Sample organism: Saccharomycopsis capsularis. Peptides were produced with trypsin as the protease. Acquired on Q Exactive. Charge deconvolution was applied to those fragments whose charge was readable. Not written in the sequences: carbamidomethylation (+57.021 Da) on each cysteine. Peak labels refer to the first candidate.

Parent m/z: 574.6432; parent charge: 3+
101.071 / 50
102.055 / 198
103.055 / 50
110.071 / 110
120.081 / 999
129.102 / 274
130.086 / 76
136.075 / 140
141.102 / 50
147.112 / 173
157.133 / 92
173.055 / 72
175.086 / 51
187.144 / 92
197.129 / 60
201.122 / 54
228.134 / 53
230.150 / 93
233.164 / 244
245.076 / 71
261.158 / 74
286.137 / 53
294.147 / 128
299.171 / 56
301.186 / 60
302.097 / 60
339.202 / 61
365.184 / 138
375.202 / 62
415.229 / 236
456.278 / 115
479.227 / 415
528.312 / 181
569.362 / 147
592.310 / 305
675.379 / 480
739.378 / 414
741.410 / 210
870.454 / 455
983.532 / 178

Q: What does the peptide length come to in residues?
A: The peptide has 15 residues.

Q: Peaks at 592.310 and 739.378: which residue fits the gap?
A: Peak-to-peak difference 147.068; matches phenylalanine (F), residue mass 147.068.

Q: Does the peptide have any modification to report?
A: Yes. On the peptide: oxidation on M14.

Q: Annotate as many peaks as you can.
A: 147.112 [y1], 294.147 [y2], 365.184 [y3], 479.227 [y4], 592.310 [y5], 739.378 [y6], 456.278 [b4], 569.362 [b5], 741.410 [b7], 870.454 [b8], 983.532 [b9], 129.102 [y1-H2O], 130.086 [y1-NH3], 230.150 [y2-CH4SO], 301.186 [y3-CH4SO], 415.229 [y4-CH4SO], 528.312 [y5-CH4SO], 675.379 [y6-CH4SO], 339.202 [b3-H2O], 173.055 [internal-GD], 228.134 [internal-IN], 233.164 [internal-IF-CO], 245.076 [internal-DE], 261.158 [internal-IF], 286.137 [internal-IGD], 299.171 [internal-INA], 302.097 [internal-GDE], 375.202 [internal-FIN], 102.055 [imm(E)], 120.081 [imm(F)]

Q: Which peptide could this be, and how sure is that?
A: KLDVIGDEIFINAM(ox)K (0.99)

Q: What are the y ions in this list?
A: y1, y2, y3, y4, y5 and y6.